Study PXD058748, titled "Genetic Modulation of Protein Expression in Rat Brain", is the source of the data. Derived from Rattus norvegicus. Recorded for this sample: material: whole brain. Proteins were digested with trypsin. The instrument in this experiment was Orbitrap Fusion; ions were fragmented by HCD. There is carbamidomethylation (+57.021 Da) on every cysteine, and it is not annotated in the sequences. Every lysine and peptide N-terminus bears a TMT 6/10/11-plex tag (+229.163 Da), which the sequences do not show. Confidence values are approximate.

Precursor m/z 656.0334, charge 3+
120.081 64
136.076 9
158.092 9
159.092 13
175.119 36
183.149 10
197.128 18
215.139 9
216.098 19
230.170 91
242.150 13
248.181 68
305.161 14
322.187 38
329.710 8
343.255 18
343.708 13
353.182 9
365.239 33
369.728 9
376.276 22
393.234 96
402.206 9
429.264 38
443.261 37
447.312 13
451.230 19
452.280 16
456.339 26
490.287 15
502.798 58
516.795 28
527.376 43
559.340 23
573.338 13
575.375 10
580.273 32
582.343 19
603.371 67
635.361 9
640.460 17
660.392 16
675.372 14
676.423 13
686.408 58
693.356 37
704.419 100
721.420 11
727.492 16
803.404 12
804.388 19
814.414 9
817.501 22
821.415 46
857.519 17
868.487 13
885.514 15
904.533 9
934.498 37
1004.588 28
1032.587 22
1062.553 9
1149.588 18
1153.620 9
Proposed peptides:
  YPLTISQLQIEEFR (confidence 0.99)
Elemental formula: C88[13C]4H145N20[15N]O26
Theoretical neutral mass: 1965.0774 Da
Share of listed intensity explained: 60%
Bonds covered: 13 of 13
Protein: Carbonic anhydrase-related protein (Ca8, Q5PPN4)
Residues: 238-251
Taxon: Rattus norvegicus
Observed mass: 1965.078 Da
Stretches of unproven order: none
Fragment matches: F immonium = 120.081 | Y immonium = 136.076 | y(1)-NH3 = 158.092 | y(1) = 175.119 | internal-LT-H2O = 197.128 | internal-LT = 215.139 | internal-SQ = 216.098 | whole tag = 230.170 | internal-QL = 242.150 | y(2)-NH3 = 305.161 | y(2) = 322.187 | a(1) = 365.239 | b(1) = 393.234 | y(6)-H2O++ = 402.206 | y(3) = 451.230 | b(2) = 490.287 | a(3) = 575.375 | y(4) = 580.273 | b(3) = 603.371 | a(4) = 676.423 | b(4)-H2O = 686.408 | y(5) = 693.356 | b(4) = 704.419 | y(6)-H2O = 803.404 | y(6)-NH3 = 804.388 | b(5) = 817.501 | y(6) = 821.415 | b(6) = 904.533 | y(7) = 934.498 | b(7) = 1032.587 | y(8) = 1062.553 | y(9) = 1149.588